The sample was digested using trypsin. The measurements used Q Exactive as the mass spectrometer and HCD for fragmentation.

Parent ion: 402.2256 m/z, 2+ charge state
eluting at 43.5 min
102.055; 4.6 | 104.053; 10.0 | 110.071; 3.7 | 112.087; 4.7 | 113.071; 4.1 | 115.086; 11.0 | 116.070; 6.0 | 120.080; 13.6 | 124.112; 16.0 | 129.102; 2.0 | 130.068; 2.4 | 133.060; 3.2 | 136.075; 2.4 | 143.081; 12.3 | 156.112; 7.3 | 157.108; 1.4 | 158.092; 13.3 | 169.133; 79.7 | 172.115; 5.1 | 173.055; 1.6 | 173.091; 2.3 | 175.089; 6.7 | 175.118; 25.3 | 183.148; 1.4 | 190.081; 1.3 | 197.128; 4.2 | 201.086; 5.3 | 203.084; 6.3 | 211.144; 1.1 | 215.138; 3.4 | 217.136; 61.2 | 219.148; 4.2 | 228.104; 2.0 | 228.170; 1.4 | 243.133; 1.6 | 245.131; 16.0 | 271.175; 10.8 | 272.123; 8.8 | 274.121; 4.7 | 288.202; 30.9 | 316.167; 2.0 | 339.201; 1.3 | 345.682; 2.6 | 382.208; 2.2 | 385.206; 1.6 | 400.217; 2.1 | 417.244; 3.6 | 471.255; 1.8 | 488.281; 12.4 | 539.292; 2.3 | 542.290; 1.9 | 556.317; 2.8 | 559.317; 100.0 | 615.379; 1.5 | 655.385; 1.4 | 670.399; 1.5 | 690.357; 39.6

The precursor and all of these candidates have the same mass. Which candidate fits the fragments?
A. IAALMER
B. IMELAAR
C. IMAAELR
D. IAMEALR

C
Matches (b and y ions) = 3 for A, 5 for B, 9 for C and 6 for D.

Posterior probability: 99%
What each peak is: [(559.32, "y5"), (217.14, "a2"), (690.36, "y6"), (288.20, "y2"), (175.12, "y1"), (245.13, "b2"), (158.09, "y1-NH3"), (488.28, "y4"), (143.08, "int AA"), (115.09, "int AA-CO"), (271.18, "y2-NH3"), (104.05, "imm. M"), (272.12, "int AAE"), (175.09, "int MA-CO"), (203.08, "int MA"), (201.09, "int AE"), (112.09, "imm. R-NH3"), (274.12, "int MAA"), (102.06, "imm. E"), (417.24, "y3"), (215.14, "int EL-CO"), (345.68, "y6^2"), (173.09, "int AE-CO"), (400.22, "y3-NH3"), (316.17, "b3"), (542.29, "y5-NH3"), (471.26, "y4-NH3"), (243.13, "int EL"), (385.21, "int AAEL"), (157.11, "y1-H2O")]